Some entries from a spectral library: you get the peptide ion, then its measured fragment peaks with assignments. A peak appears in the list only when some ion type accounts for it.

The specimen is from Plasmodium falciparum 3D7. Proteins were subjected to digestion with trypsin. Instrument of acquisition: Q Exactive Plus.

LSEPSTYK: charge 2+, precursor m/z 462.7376
102.056;22 immonium E
129.103;16 y1-H2O
130.087;6 y1-NH3
136.076;13 immonium Y
147.113;14 y1
157.097;1 PS-CO internal
161.093;3 ST-CO internal
167.082;3 PS-H2O internal
171.077;3 ST-H2O internal
173.129;37 a2
183.113;27 b2-H2O
185.092;4 PS internal
189.087;5 ST internal
199.072;9 SE-H2O internal
201.124;24 b2
217.083;6 SE internal
268.130;10 PST-H2O internal
286.139;6 PST internal
292.165;3 y2-H2O
298.158;5 y5(2+)
310.177;19 y2
312.156;12 b3-H2O
393.214;3 y3-H2O
411.225;14 y3
449.205;3 PSTY internal
480.245;3 y4-H2O
498.257;12 y4
577.299;6 y5-H2O
595.310;100 y5
706.342;25 y6-H2O
724.354;23 y6
793.376;6 y7-H2O
811.385;71 y7
Assignment confidence: firm

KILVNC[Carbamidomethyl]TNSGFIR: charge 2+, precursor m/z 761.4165
101.108;9 a1
120.081;9 immonium F
133.043;2 immonium C(cam)
175.119;23 y1
185.165;24 LV-CO internal
199.181;5 IL-CO internal
213.160;18 LV internal
214.192;11 a2
216.098;5 TN internal
224.176;8 b2-H2O
225.161;4 b2-NH3
227.176;9 IL internal
242.187;11 b2
288.203;3 y2
327.203;2 LVN internal
327.276;7 a3
337.261;10 b3-H2O
338.246;3 b3-NH3
355.270;14 b3
426.345;15 a4
454.341;13 b4
492.292;5 y4
551.355;4 b5-NH3
568.383;2 b5
579.324;8 y5
632.308;2 y11-NH3(2+)
693.370;10 y6
752.909;14 precursor-NH3(2+)
794.417;21 y7
954.448;31 y8
1051.459;8 y9-NH3
1068.492;100 y9
1150.525;2 y10-NH3
1167.562;66 y10
1263.612;2 y11-NH3
1280.645;83 y11
1393.734;18 y12
Assignment confidence: firm